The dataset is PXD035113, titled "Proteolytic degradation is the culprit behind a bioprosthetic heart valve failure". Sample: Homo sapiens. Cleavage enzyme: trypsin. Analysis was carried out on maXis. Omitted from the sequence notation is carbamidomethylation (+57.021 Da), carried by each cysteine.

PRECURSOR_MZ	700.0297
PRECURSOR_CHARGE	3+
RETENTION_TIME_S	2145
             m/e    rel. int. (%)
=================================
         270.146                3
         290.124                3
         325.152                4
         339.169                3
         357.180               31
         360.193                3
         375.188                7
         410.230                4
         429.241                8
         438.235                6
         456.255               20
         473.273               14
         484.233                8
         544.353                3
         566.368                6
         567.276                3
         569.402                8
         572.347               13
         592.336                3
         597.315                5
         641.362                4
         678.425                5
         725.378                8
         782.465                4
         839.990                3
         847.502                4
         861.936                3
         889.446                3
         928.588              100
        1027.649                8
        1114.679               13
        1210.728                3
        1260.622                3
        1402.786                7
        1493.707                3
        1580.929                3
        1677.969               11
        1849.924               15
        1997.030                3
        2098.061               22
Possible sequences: {"TFKDLHFLEELQLGHN(+0.98)R": "favoured"}
Precursor neutral mass: 2097.067 Da
Peak identities: 360.193 (b3-NH3+), 484.233 (y4+), 597.315 (y5+), 725.378 (y6+), 889.446 (b7+), 1260.622 (b10+), 1849.924 (y15+), 1997.030 (y16+)